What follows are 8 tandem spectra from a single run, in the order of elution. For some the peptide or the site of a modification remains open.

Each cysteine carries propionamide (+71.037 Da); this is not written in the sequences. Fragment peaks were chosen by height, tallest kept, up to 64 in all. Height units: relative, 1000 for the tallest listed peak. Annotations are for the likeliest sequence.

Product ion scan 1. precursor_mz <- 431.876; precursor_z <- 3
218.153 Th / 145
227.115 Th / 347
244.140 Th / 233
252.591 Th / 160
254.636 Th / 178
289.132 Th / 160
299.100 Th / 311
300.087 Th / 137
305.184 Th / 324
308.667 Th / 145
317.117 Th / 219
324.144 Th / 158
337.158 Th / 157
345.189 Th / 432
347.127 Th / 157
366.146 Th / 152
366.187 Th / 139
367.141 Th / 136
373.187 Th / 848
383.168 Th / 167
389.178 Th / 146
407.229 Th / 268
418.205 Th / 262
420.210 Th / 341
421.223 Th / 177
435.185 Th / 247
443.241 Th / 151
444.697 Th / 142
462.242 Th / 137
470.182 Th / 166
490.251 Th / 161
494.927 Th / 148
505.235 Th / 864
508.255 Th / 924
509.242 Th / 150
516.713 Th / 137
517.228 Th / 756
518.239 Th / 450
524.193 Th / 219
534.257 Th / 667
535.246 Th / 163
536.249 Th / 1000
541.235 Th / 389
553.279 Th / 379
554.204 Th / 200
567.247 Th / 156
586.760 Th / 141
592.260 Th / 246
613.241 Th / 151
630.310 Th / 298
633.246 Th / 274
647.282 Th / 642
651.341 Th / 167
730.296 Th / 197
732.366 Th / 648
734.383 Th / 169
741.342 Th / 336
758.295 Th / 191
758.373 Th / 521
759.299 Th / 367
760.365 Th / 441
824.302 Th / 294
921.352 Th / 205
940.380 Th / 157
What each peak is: 218.153 [y2 +AK], 305.184 [y3 +S], 420.210 [y4 +D], 534.257 [y5 +N], 758.373 [y7 +Q(-nh3)L], 244.140 [b2 +SR], 373.187 [b3 +E], 536.249 [b4 +Y], 647.282 [b5 +Q(-nh3)], 324.144 [b5 2+], 760.365 [b6 +L], 517.228 [y5-NH3], 630.310 [y6-NH3], 741.342 [y7-NH3], 227.115 [b2-NH3], 518.239 [b4-H2O], 345.189 [a3], 508.255 [a4]
Putative peptide: SREYQ(-nh3)LNDSAK
Confidence: medium
Other contenders: none
Precursor neutral mass: 1292.606 Da

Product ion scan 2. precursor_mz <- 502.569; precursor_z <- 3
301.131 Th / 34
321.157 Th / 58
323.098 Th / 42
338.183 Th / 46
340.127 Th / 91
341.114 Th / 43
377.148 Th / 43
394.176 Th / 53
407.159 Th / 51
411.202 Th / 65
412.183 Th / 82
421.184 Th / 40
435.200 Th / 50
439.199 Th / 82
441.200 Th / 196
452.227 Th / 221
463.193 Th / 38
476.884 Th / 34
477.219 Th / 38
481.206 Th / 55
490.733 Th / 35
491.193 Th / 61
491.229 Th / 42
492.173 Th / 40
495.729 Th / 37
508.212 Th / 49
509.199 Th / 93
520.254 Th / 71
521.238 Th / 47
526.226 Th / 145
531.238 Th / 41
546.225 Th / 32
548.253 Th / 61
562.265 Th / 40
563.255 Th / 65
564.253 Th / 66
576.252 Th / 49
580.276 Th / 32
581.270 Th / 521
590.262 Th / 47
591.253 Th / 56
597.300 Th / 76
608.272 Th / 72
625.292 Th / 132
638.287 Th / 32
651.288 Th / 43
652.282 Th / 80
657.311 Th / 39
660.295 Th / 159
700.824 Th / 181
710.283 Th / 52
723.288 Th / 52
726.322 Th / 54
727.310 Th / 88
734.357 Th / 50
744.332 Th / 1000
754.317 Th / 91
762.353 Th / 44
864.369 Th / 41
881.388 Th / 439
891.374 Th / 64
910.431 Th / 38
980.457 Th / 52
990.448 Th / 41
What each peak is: 338.183 [y2 +YR], 452.227 [y3 +N], 581.270 [y4 +E], 744.332 [y5 +Y], 881.388 [y6 +H], 441.200 [y6 2+], 980.457 [y7 +V], 490.733 [y7 2+], 412.183 [b4], 526.226 [b5 +N], 625.292 [b6 +V], 762.353 [b7 +H], 321.157 [y2-NH3], 435.200 [y3-NH3], 563.255 [y4-H2O], 726.322 [y5-H2O], 727.310 [y5-NH3], 864.369 [y6-NH3], 394.176 [b4-H2O], 508.212 [b5-H2O], 509.199 [b5-NH3], 608.272 [b6-NH3], 597.300 [a6], 734.357 [a7], 301.131 [int HY], 407.159 [int YEN], 411.202 [int VT(-h2o)NN]
Putative peptide: DVT(-h2o)NNVHYENYR
Confidence: low
Other contenders: D(-h2o)VTNNVHYENYR [very low]
Too few site-determining ions to place the modification firmly.
From protein: Septin-7 (SEPTIN7, Q16181)
Protein positions: 299-310
Taxon: Homo sapiens
Precursor neutral mass: 1504.685 Da

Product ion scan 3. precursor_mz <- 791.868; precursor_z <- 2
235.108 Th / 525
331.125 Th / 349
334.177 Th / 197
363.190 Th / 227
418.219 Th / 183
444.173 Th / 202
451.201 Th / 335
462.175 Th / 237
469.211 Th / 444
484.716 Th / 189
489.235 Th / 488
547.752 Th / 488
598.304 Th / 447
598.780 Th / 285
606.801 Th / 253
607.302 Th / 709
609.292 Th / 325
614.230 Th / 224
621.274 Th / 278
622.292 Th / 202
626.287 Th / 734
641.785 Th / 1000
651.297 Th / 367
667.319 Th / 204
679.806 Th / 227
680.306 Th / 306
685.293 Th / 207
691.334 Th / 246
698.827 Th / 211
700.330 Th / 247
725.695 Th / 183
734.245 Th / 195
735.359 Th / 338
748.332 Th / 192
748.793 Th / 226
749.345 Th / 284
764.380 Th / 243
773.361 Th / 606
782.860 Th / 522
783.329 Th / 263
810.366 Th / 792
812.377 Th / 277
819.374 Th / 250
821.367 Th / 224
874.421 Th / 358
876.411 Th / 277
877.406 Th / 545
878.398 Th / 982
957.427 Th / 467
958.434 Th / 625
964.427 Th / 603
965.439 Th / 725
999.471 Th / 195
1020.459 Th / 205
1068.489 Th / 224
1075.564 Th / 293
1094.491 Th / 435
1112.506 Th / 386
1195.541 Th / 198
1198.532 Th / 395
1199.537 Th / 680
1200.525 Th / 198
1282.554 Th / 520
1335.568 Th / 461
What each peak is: 363.190 [y3 +DTK], 810.366 [y7], 957.427 [y8 +F], 1094.491 [y9 +H], 547.752 [y9 2+], 1195.541 [y10 +T], 679.806 [y11 2+ +Y], 489.235 [b4], 626.287 [b5 +H], 773.361 [b6 +F], 874.421 [b7 +T], 1335.568 [b11], 782.860 [parent-H2O 2+], 680.306 [y11 2+ iso1]
Putative peptide: (pyro)-EIYTHFTCATDTK
Confidence: medium
Other contenders: none
Precursor neutral mass: 1581.721 Da

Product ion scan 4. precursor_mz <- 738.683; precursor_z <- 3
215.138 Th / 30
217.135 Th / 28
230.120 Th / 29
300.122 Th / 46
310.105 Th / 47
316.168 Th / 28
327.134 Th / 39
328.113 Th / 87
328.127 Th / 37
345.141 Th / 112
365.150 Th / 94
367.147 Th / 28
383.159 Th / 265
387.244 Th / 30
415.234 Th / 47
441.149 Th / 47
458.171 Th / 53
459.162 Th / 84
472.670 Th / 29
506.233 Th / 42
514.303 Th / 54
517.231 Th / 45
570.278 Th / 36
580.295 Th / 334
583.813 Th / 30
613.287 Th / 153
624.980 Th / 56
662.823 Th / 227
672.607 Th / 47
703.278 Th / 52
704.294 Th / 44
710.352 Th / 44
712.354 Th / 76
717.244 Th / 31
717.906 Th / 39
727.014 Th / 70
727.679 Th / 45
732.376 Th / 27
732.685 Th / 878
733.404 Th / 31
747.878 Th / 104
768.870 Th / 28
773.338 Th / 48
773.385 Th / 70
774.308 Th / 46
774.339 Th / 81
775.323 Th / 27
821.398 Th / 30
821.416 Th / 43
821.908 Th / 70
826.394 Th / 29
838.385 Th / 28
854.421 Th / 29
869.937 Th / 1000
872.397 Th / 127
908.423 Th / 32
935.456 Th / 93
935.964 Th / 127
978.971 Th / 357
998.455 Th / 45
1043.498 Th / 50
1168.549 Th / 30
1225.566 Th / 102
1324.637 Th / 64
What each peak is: 838.385 [y7], 1168.549 [y10 +SDK], 1225.566 [y11 +G], 613.287 [y11 2+], 1324.637 [y12 +V], 662.823 [y12 2+], 712.354 [y13 2+ +V], 747.878 [y14 2+ +A], 821.416 [y15 2+ +F], 869.937 [y16 2+ +P], 935.456 [y17 2+ +M], 978.971 [y18 2+ +S], 1043.498 [y19 2+ +E], 345.141 [b3 +QES], 327.134 [b3-H2O], 328.113 [b3-NH3], 458.171 [b4-H2O], 459.162 [b4-NH3], 703.278 [b6-NH3], 773.338 [b7-H2O], 774.308 [b7-NH3], 872.397 [b8-H2O], 732.685 [parent-H2O 3+], 316.168 [int PFA], 415.234 [int PFAV], 514.303 [int PFAVV], 935.964 [y17 2+ iso1]
Putative peptide: QESMPFAVVGSDKEYQVN(deam)GK
Confidence: fairly high
Other contenders: QESMPFAVVGSDKEYQ(deam)VNGK [very low]
Too few site-determining ions to place the modification firmly.
Cleavages seen: 11 of 19
From protein: Neuronal-specific septin-3 (SEPTIN3, Q9UH03)
Protein positions: 256-275
Taxon: Homo sapiens
Precursor neutral mass: 2213.027 Da

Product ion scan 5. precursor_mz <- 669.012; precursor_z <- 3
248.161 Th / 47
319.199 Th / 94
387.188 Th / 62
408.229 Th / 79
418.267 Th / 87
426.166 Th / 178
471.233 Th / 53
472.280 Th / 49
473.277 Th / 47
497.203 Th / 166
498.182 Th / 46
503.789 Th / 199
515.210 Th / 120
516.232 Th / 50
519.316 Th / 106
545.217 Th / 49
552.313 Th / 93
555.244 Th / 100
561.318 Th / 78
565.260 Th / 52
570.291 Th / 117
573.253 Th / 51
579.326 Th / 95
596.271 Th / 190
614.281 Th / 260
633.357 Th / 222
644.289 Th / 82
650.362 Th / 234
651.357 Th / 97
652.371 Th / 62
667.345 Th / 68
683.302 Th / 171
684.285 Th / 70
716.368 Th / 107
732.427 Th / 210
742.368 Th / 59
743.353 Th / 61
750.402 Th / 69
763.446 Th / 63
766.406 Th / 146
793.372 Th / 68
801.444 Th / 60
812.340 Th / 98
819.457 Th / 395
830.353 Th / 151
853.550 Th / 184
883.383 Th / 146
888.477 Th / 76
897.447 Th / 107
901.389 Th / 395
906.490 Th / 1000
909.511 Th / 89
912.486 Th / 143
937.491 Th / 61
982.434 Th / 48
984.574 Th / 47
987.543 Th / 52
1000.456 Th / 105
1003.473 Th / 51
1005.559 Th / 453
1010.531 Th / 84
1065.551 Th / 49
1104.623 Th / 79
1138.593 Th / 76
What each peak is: 248.161 [y2 +TK], 319.199 [y3 +A], 418.267 [y4 +V], 519.316 [y5 +T], 633.357 [y6 +N], 732.427 [y7 +V], 819.457 [y8 +S], 906.490 [y9 +S], 1005.559 [y10 +V], 1104.623 [y11 +V], 515.210 [b5], 614.281 [b6 +V], 830.353 [b8 +SE], 901.389 [b9 +A], 1000.456 [b10 +V], 801.444 [y8-H2O], 888.477 [y9-H2O], 987.543 [y10-H2O], 579.326 [y12-H2O 2+], 426.166 [b4-H2O], 497.203 [b5-H2O], 498.182 [b5-NH3], 596.271 [b6-H2O], 683.302 [b7-H2O], 684.285 [b7-NH3], 812.340 [b8-H2O], 883.383 [b9-H2O], 387.188 [int AVSE]
Putative peptide: EQAN(deam)AVSEAVVSSVNTVATK
Confidence: low
Other contenders: EQ(deam)ANAVSEAVVSSVNTVATK [low]
Too few site-determining ions to place the modification firmly.
From protein: Gamma-synuclein (SNCG, O76070)
Protein positions: 61-80
Taxon: Homo sapiens
Precursor neutral mass: 2004.014 Da

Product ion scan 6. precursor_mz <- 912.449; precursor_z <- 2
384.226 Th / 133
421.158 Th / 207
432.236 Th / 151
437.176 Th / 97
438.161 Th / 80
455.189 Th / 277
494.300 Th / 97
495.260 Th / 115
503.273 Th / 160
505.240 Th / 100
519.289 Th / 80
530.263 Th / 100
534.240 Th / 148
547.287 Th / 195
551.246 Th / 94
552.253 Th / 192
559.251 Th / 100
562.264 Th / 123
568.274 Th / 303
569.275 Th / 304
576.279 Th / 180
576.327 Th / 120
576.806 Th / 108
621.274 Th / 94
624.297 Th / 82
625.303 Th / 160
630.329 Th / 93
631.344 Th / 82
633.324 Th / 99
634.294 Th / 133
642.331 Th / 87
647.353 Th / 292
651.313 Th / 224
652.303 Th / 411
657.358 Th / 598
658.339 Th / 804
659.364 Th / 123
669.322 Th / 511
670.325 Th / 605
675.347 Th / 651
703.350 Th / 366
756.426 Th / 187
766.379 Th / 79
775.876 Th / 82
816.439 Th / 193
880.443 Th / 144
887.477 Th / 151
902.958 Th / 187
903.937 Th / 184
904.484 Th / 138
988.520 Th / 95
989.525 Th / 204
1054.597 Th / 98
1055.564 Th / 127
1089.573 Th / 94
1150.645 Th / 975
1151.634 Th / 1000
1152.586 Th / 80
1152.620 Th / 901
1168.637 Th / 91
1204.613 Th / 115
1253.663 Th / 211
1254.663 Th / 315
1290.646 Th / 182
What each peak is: 432.236 [y3 +WAR], 503.273 [y4 +A], 703.350 [y6 +AE], 816.439 [y7 +I], 887.477 [y8 +A], 988.520 [y9 +T], 1089.573 [y10 +T], 1290.646 [y12 +SN], 775.876 [y14 2+ +M(ox)L], 421.158 [b3 +VCM(ox)], 534.240 [b4 +L], 621.274 [b5 +S], 880.443 [parent-CH4SO 2+], 903.937 [parent-NH3 2+]
Putative peptide: VCM(ox)LSNTTAIAEAWAR
Confidence: fairly high
Other contenders: none
Cleavages seen: 11 of 15
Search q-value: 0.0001
Precursor neutral mass: 1822.883 Da

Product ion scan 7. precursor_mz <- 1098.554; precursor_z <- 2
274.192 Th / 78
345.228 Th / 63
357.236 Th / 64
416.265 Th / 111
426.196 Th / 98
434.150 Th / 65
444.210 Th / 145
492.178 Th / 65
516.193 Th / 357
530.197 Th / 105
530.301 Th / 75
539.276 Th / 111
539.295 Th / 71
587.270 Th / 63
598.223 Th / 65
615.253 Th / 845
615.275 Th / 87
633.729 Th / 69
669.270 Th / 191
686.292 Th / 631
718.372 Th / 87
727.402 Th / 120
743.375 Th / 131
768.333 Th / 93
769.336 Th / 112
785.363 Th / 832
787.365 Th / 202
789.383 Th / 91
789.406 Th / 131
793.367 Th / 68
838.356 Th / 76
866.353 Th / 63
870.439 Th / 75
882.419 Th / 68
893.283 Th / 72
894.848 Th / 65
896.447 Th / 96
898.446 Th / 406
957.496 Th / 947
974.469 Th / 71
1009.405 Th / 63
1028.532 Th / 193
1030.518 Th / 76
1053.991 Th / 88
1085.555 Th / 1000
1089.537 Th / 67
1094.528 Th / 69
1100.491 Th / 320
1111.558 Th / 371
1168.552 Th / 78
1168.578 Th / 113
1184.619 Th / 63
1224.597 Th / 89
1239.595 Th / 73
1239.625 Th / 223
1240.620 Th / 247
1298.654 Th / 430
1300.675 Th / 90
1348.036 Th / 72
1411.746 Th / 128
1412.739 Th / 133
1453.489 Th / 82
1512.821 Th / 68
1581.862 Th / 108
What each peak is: 274.192 [y2 +VR], 345.228 [y3 +A], 416.265 [y4 +A], 530.301 [y5 +N], 718.372 [y7 +GM], 789.406 [y8 +A], 957.496 [y10 +PA], 1028.532 [y11 +A], 1085.555 [y12 +G], 1184.619 [y13 +V], 1298.654 [y14 +N], 1168.552 [b12], 1239.595 [b13 +A], 1089.537 [parent-H2O 2+]
Putative peptide: SGS(fo)HTVAVMNVGAPAAGMNAAVR
Confidence: very low
Other contenders: S(fo)GSHTVAVMNVGAPAAGMNAAVR [very low]; SGSHT(fo)VAVMNVGAPAAGMNAAVR [very low]
Too few site-determining ions to place the modification firmly.
Precursor neutral mass: 2195.093 Da

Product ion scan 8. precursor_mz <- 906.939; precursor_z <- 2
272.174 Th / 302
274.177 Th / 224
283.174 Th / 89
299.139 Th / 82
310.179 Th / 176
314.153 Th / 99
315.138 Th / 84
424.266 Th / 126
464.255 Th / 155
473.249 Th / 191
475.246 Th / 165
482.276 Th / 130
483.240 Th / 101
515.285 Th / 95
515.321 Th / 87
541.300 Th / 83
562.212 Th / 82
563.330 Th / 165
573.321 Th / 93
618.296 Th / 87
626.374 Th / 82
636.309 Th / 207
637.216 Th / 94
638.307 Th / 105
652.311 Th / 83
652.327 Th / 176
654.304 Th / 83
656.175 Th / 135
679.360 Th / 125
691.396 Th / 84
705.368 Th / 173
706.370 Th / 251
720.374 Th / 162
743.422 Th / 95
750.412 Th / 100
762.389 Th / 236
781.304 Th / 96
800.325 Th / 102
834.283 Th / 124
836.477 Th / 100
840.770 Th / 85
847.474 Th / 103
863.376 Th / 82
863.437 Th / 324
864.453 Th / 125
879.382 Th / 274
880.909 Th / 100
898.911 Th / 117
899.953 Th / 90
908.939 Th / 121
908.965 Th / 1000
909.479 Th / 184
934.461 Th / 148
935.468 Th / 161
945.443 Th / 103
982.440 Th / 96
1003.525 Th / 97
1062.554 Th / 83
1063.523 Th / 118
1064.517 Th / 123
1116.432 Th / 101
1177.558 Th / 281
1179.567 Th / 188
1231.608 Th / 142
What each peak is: 272.174 [y2 +PR], 705.368 [y6], 762.389 [y7 +G], 863.437 [y8 +T], 934.461 [y9 +A], 1063.523 [y10 +E], 1177.558 [y11 +N], 310.179 [b3 +IN(-nh3)V], 636.309 [b5 +YY], 879.382 [b7 +NE], 618.296 [b5-H2O], 935.468 [y9 iso1]
Putative peptide: IN(-nh3)VYYNEATGGNYVPR
Confidence: medium
Other contenders: none
Precursor neutral mass: 1811.863 Da

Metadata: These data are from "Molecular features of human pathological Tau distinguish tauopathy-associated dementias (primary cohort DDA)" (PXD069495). The sample was taken from Homo sapiens. Cleavage enzyme: trypsin. Note that the instrument was timsTOF Pro.